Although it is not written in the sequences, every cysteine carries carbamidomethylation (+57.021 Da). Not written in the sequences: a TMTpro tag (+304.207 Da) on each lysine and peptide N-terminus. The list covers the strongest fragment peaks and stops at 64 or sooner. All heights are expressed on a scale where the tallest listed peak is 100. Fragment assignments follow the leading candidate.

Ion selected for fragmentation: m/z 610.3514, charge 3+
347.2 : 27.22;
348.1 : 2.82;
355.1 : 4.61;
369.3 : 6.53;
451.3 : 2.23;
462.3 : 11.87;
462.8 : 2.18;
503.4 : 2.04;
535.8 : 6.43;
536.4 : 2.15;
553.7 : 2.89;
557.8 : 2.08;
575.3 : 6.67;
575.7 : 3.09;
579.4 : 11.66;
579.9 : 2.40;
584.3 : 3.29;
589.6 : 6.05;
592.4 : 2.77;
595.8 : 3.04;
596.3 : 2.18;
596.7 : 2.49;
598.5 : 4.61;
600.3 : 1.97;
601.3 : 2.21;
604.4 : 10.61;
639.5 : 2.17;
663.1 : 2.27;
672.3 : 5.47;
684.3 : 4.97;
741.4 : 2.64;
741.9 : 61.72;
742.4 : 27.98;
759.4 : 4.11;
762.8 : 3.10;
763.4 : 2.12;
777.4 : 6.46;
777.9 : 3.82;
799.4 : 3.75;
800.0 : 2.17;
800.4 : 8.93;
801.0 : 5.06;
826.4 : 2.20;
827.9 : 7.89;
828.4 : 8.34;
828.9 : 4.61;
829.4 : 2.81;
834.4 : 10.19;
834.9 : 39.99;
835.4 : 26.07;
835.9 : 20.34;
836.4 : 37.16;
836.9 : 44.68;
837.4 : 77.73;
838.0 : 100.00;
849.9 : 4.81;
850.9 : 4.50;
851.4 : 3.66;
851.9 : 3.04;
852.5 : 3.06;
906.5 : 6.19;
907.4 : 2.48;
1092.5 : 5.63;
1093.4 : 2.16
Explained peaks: 347.2: y3 +ATR, 462.3: y4 +D, 575.3: y5 +L, 672.3: y6 +P, 759.4: y7 +S, 906.5: y8 +F, 1092.5: y10 +GE, 579.4: b5 2+, 741.9: b8 2+ +PLD, 828.4: b10 2+ +AT, 604.4: parent-H2O 3+, 907.4: y8 isotope, 1093.4: y10 isotope
Peptide: KGEFSPLDATR (almost certain, 99%)
Modifications: only the fixed ones | Calculated monoisotopic mass: 1828.0340 Da | Precursor mass error: -0.9 ppm | From protein: Amidase (KY5_2970, A0A291Q8V3) | Position in protein: 18-28 | Protein's organism: Streptomyces formicae | Measured neutral mass: 1828.032 Da | Order taken from the database: G2-E3, A9-T10

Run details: The sample was sourced from Streptomyces formicae. Proteolysis was carried out with trypsin. How were the spectra acquired? On Orbitrap Eclipse, using CID. Fragment masses are of low resolution, good to about 0.5 m/z.